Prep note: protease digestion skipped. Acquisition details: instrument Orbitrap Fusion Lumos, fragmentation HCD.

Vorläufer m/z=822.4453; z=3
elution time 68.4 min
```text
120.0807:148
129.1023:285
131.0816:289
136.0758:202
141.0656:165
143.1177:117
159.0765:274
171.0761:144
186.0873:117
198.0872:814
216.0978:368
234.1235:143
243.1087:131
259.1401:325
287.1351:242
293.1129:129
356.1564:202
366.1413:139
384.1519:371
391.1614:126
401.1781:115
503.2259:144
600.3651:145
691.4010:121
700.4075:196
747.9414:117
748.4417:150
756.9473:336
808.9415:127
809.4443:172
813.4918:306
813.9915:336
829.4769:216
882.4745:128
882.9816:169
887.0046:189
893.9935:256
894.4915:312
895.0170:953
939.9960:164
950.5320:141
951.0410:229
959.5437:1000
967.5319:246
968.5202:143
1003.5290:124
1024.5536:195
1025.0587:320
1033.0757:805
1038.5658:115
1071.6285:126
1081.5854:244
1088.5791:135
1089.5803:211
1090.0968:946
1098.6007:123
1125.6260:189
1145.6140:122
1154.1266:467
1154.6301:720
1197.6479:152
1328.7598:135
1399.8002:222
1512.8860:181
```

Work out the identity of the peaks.
120.0807	imm. F
131.0816	a2
136.0758	imm. Y
141.0656	b2-H2O
159.0765	b2
186.0873	internal AN
198.0872	b3-H2O
216.0978	b3
243.1087	internal GAN
259.1401	a4
287.1351	b4
293.1129	internal EY
384.1519	b5-NH3
391.1614	internal NFE
401.1781	b5
600.3651	y11 2+
691.4010	y13-H2O 2+
700.4075	y13 2+
747.9414	y14-H2O 2+
748.4417	y14-H2O 2+ isotope
756.9473	y14 2+
813.4918	y15 2+
813.9915	y15 2+ isotope
895.0170	y16 2+
950.5320	y17-H2O 2+
951.0410	y17-H2O 2+ isotope
959.5437	y17 2+
1024.5536	y18-NH3 2+
1025.0587	y18-NH3 2+ isotope
1033.0757	y18 2+
1071.6285	y10
1081.5854	y19-NH3 2+
1090.0968	y19 2+
1125.6260	y20 2+
1145.6140	y21-NH3 2+
1154.1266	y21 2+
1154.6301	y21 2+ isotope
1197.6479	y22 2+
1328.7598	y12
1399.8002	y13
1512.8860	y14

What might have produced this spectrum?
ASGANFEYIIAEKRGKNNTVGLI
Certainty: confident, 99%

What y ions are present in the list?
y10, y11, y12, y13, y14, y15, y16, y17, y18, y19, y20, y21 and y22.

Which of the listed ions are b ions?
b2, b3, b4 and b5.